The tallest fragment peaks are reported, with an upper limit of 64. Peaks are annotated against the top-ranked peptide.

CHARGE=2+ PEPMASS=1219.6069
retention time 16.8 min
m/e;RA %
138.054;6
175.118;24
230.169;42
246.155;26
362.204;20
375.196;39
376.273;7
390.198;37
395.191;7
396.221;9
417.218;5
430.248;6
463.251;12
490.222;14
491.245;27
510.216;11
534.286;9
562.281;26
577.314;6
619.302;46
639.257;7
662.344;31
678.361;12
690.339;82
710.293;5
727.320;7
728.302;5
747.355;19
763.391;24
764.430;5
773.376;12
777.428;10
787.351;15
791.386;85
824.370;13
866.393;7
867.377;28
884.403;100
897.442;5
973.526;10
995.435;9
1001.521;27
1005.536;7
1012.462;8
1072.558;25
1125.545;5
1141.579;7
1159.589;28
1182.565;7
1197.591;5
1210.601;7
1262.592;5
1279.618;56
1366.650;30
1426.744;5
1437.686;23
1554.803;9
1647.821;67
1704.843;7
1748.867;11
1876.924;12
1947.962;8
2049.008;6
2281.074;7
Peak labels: 175.118: y1, 246.155: y2, 375.196: y3, 490.222: y4, 787.351: y7, 884.403: y8, 1012.462: y9, 1125.545: y10, 1182.565: y11, 1279.618: y12, 1366.650: y13, 1437.686: y14, 1647.821: y16, 1748.867: y17, 1876.924: y19, 1947.962: y20, 2049.008: y21, 390.198: b1, 491.245: b2, 562.281: b3, 619.302: b4, 690.339: b5, 791.386: b6, 1001.521: b8, 1072.558: b9, 1159.589: b10, 1426.744: b13, 1554.803: b14, 866.393: y8-H2O, 867.377: y8-NH3, 995.435: y9-NH3, 1262.592: y12-NH3, 773.376: b6-H2O, 1141.579: b10-H2O, 362.204: a1, 463.251: a2, 534.286: a3, 662.344: a5, 763.391: a6, 973.526: a8, 1210.601: precursor-H2O^2, 395.191: int(PPAE), 396.221: int(PGLQ), 510.216: int(PPAED), 639.257: int(PPAEDE), 230.169: whole tag
Putative IDs: {"[TMT6plex]-C[Carbamidomethyl]TAGATPLASPGLQPPAEDEAR": "near certain"}
Calculated mass: 2437.2110 Da
Precursor mass error: -4.8 ppm
Backbone bonds with an ion: 18 of 21
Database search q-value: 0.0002
Stretches of unproven order: P7-L8, P16-E18

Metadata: Proteins were subjected to digestion with trypsin. Fragmentation: HCD.